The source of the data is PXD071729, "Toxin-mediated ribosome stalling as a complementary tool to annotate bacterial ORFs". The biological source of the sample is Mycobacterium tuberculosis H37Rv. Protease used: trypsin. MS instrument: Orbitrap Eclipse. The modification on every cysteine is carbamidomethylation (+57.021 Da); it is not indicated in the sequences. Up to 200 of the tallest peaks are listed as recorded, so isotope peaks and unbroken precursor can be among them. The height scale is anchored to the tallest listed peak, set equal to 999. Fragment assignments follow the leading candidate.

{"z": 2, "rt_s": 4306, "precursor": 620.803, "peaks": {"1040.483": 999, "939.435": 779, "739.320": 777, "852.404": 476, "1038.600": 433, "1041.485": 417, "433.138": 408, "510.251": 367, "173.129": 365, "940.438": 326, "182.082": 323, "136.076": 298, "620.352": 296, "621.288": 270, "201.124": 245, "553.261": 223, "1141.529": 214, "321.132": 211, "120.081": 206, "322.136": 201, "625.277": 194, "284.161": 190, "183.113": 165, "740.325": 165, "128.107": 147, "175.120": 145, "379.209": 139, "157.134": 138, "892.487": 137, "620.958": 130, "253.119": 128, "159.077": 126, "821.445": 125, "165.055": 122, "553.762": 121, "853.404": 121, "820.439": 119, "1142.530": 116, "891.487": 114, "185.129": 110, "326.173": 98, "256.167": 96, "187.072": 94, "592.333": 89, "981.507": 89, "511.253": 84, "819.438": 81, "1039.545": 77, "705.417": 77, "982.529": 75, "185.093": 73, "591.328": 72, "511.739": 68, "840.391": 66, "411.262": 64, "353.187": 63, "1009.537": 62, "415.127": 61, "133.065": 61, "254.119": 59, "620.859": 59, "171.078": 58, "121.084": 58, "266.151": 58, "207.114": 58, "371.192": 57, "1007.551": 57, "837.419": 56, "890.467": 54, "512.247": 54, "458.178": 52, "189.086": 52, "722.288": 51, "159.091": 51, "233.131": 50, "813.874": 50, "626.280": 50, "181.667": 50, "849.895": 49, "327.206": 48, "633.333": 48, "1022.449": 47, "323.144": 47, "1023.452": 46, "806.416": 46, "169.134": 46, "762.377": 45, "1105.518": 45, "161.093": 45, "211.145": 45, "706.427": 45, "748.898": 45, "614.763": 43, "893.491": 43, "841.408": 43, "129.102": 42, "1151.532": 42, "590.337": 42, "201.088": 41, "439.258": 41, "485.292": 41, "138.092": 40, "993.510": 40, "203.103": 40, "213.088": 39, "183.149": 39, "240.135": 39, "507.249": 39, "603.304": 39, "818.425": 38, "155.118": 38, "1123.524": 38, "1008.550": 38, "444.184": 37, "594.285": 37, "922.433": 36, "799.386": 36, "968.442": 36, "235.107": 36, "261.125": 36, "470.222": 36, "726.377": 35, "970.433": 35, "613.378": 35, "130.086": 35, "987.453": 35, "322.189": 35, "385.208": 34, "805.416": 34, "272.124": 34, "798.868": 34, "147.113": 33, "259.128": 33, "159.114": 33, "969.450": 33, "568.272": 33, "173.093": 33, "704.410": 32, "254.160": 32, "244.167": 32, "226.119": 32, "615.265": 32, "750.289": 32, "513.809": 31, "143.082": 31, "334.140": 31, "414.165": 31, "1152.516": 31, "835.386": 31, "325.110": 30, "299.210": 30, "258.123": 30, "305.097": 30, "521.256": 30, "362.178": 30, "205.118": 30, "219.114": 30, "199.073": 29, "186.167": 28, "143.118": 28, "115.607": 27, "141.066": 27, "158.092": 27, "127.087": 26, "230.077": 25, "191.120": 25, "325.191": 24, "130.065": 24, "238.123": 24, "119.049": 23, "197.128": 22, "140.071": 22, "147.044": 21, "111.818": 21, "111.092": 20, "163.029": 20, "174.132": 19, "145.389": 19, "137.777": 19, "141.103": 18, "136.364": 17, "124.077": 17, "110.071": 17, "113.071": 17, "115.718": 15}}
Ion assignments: 175.120 -> y1 +R | 322.189 -> y2 +F | 379.209 -> y3 +G | 510.251 -> y4 +M | 625.277 -> y5 +D | 739.320 -> y6 +N | 852.404 -> y7 +L | 939.435 -> y8 +S | 470.222 -> y8^2 | 1040.483 -> y9 +T | 1141.529 -> y10 +T | 201.124 -> b2 +VT | 158.092 -> y1-NH3 | 722.288 -> y6-NH3 | 835.386 -> y7-NH3 | 511.739 -> y9-H2O^2 | 1123.524 -> y10-H2O | 183.113 -> b2-H2O | 284.161 -> b3-H2O | 371.192 -> b4-H2O | 173.129 -> a2 | 161.093 -> internal-TS-CO | 171.078 -> internal-TS-H2O | 185.093 -> internal-TT-H2O | 189.086 -> internal-TS | 203.103 -> internal-TT | 230.077 -> internal-ND | 120.081 -> immonium F | 121.084 -> immonium F isotope | 174.132 -> a2 isotope | 511.253 -> y4 isotope | 626.280 -> y5 isotope | 740.325 -> y6 isotope | 853.404 -> y7 isotope | 940.438 -> y8 isotope | 1041.485 -> y9 isotope | 1142.530 -> y10 isotope
Sequence: VTTSLNDMGFR (0.99)
Chemical formula: C52H85N15O18S | Theoretical neutral mass: 1239.5918 Da | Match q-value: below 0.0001 | From protein: Histidinol-phosphate aminotransferase (hisC, P9WML7) | Location: 295-305 | Precursor neutral mass: 1239.591 Da